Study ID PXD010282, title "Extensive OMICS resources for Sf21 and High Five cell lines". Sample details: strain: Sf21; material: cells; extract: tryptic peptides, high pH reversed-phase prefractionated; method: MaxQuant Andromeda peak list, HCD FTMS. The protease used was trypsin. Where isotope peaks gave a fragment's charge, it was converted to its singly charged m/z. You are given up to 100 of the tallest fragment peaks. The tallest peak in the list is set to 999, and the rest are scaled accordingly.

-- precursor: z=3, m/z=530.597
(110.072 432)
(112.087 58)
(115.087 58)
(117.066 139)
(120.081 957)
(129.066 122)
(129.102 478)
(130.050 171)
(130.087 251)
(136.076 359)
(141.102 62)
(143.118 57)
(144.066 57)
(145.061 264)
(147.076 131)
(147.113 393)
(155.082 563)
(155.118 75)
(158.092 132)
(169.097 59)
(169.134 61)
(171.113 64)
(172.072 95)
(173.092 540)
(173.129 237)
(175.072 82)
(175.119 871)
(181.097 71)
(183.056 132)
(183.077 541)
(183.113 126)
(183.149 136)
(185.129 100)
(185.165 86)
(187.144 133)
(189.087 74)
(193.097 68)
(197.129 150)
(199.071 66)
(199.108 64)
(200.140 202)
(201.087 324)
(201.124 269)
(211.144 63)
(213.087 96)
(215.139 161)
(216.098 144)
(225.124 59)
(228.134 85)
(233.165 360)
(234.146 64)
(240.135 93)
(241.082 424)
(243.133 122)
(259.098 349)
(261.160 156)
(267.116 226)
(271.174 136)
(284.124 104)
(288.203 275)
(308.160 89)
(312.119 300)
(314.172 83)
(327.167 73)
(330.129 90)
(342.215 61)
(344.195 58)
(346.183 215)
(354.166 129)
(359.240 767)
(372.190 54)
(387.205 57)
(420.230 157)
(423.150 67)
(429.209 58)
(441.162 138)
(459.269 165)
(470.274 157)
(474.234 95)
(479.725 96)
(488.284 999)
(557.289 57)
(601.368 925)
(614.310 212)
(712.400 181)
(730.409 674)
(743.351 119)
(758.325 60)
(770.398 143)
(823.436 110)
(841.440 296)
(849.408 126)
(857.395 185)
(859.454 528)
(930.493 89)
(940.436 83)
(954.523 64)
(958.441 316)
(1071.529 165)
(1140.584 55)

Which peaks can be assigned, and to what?
147.11 y1, 420.23 y3, 557.29 y4, 614.31 y5, 743.35 y6, 857.40 y7, 958.44 y8, 479.73 y8(2+), 1071.53 y9, 145.06 b2, 372.19 b4, 129.10 y1-H2O, 130.09 y1-NH3, 940.44 y8-H2O, 117.07 a2, 344.20 a4, 110.07 imm. H, 120.08 imm. F

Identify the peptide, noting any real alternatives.
SGNIFLTNEGHC[Carbamidomethyl]LK
Match probability: 0.99

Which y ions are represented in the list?
y1, y3, y4, y5, y6, y7, y8 and y9.

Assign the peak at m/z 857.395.
m/z 857.395, ion y7, the last 7 residues (NEGHCLK), charge 1+.

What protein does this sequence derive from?
Mitogen-activated protein kinase kinase kinase 4 isoform X1 (LOC118269671, A0A9R0D5S7, Spodoptera frugiperda), residues 1380 to 1393 (other genes whose proteins hold it: 2).

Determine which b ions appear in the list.
b2 and b4.